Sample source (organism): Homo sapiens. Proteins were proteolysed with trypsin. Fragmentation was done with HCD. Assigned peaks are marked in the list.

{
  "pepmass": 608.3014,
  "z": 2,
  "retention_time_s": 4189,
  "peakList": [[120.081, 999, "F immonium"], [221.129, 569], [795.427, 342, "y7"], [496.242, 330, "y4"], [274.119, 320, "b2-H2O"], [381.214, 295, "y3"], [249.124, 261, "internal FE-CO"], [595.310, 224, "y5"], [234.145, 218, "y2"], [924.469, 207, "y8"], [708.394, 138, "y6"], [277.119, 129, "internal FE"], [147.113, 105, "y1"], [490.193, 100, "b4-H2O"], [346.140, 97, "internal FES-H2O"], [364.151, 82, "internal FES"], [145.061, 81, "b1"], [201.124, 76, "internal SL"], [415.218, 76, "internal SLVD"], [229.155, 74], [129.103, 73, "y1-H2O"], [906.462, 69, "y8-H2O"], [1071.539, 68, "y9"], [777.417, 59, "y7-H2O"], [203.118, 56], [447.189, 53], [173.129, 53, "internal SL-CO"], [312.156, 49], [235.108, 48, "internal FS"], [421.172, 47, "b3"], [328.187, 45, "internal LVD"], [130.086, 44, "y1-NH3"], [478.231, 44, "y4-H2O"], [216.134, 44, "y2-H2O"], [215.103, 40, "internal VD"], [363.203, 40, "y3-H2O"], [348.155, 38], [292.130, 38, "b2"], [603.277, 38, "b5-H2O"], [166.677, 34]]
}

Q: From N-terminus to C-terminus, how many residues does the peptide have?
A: Residue count: 10.

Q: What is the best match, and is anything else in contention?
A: [Carbamyl]-TFESLVDFSK
Confidence in the match: 99%

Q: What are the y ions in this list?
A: y1, y2, y3, y4, y5, y6, y7, y8 and y9.

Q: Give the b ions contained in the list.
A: b1, b2 and b3.

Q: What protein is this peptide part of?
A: Hydroxyacyl-coenzyme A dehydrogenase, mitochondrial (HADH, Q16836), residues 193 to 202.